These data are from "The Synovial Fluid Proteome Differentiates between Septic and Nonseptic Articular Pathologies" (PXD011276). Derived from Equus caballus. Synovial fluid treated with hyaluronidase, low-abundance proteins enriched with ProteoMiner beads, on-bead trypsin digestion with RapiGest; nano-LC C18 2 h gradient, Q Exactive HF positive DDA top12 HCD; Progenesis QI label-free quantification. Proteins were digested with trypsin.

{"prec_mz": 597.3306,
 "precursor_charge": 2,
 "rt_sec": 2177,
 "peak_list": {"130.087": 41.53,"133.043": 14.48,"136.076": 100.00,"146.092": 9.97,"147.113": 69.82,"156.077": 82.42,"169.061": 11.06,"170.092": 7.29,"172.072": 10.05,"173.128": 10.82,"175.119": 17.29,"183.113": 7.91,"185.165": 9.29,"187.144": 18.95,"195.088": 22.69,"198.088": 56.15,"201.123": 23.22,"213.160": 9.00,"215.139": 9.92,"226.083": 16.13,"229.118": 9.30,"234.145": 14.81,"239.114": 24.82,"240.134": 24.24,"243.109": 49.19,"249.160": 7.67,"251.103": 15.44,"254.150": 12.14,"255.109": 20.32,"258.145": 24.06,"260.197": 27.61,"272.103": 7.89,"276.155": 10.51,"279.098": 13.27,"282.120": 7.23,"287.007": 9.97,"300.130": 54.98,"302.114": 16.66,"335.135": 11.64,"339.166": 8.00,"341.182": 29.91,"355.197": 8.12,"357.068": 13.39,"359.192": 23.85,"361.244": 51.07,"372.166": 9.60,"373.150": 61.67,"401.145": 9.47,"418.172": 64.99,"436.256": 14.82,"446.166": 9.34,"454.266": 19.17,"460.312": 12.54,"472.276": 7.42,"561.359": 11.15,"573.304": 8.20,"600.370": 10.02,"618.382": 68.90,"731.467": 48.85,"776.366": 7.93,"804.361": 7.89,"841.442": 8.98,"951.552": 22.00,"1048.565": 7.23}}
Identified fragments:
130.087 → y1-17
136.076 → immonium Y
147.113 → y1
172.072 → internal-NG
173.128 → internal-TV-28
183.113 → internal-TV-18
187.144 → internal-TI-28
201.123 → internal-TV
215.139 → internal-TI
226.083 → b2-17
240.134 → internal-GTV-18
243.109 → b2
258.145 → internal-GTV
260.197 → y2
282.120 → b3-18
300.130 → b3
335.135 → internal-NGY
359.192 → internal-GTVT
361.244 → y3
446.166 → b4-17
460.312 → y4
561.359 → y5
600.370 → y6-18
618.382 → y6
731.467 → y7
951.552 → y9
1048.565 → y10-17
Sequences that fit:
1) [+57.0215]-ANGYLGTVTIK (prob. 0.60)
Precursor neutral mass: 1192.647 Da